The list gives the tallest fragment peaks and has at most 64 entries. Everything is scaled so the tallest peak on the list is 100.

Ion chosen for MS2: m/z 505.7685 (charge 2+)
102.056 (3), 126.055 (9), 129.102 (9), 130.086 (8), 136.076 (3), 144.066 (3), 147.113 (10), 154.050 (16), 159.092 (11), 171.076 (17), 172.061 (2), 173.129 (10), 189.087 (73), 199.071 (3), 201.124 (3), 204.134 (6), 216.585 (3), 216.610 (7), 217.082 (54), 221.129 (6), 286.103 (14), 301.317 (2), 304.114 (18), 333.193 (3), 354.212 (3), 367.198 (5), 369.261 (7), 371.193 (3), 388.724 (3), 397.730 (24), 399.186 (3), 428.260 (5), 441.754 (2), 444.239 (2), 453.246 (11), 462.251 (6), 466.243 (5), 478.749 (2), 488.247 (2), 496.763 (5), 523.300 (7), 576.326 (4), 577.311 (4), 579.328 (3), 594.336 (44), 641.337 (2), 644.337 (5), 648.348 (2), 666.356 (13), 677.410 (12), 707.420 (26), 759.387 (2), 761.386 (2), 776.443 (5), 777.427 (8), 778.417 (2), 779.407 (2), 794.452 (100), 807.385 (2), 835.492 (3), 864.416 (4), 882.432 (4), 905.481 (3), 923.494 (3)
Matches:
  SESLARYGK (0.99)
Mods: none | Monoisotopic mass: 1009.5193 Da | Error: +3.2 ppm | Intensity explained: 76% | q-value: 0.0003 | Specificity: one end was not made by the enzyme
Peak identities: immonium E at 102.056, y1-H2O+ at 129.102, y1-NH3+ at 130.086, immonium Y at 136.076, y1+ at 147.113, internal SL-CO at 173.129, a2+ at 189.087, b2-H2O+ at 199.071, internal SL at 201.124, y2+ at 204.134, b2+ at 217.082, b3-H2O+ at 286.103, b3+ at 304.114, y6++ at 354.212, y3+ at 367.198, y7-H2O++ at 388.724, y7++ at 397.730, b4-H2O+ at 399.186, internal SLAR at 428.260, y8-H2O++ at 453.246, y8++ at 462.251, p-H2O++ at 496.763, y4+ at 523.300, y5-NH3+ at 577.311, y5+ at 594.336, b6+ at 644.337, y6+ at 707.420, y7-H2O+ at 776.443, y7-NH3+ at 777.427, y7+ at 794.452, b8+ at 864.416, y8-H2O+ at 905.481, y8+ at 923.494

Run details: Sample species: Mus musculus. The sample: strain: C57BL/10J; extract: SDS lysate, MED FASP LysC and trypsin digest. Digested with trypsin. Run on Q Exactive HF, fragmented with HCD.